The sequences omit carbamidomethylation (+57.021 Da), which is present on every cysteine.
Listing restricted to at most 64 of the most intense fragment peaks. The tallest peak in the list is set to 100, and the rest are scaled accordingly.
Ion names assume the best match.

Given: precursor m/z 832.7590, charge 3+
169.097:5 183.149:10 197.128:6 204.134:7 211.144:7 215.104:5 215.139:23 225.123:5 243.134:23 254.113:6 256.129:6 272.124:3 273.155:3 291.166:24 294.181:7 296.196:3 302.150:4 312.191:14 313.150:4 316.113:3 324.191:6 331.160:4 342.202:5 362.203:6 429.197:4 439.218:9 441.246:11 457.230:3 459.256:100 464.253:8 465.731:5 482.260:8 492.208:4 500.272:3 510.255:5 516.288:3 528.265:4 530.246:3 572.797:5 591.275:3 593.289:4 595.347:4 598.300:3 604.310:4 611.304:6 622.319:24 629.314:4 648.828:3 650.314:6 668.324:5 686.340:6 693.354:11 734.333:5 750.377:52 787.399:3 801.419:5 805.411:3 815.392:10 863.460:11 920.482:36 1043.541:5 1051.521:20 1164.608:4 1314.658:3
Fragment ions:
204.134 y2
291.166 y3
362.203 y4
459.256 y5
622.319 y6
693.354 y7
750.377 y8
863.460 y9
920.482 y10
1051.521 y11
1164.608 y12
243.134 b2
342.202 b3
457.230 b4
528.265 b5
629.314 b6
686.340 b7
1043.541 b10
273.155 y3-H2O
441.246 y5-H2O
604.310 y6-H2O
225.123 b2-H2O
324.191 b3-H2O
439.218 b4-H2O
510.255 b5-H2O
611.304 b6-H2O
668.324 b7-H2O
815.392 b8-H2O
1314.658 b13-H2O
215.139 a2
500.272 a5
169.097 internal-PA
183.149 internal-PI-CO
211.144 internal-PI
215.104 internal-VD
256.129 internal-PAS
294.181 internal-PIT-H2O
302.150 internal-GFP
312.191 internal-PIT
313.150 internal-PASG
Candidates, best first: {"ELVDATGFPITSTLMGLGAYPASGK": "99%"}
PTMs: none
Elemental formula: C112H178N26O36S
Error: -2.6 ppm
Matched intensity: 83%
Cleavages seen: 18 of 24
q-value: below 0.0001
Measured neutral mass: 2495.255 Da
Residues whose order the peaks leave open: E1-L2, F8-I10, T11-T13, G24-K25

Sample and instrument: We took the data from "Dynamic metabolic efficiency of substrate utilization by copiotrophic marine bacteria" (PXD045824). Species listed for the study: Alteromonas macleodii and Ruegeria pomeroyi DSS-3. Enzyme: trypsin. Instrument used: Orbitrap Fusion.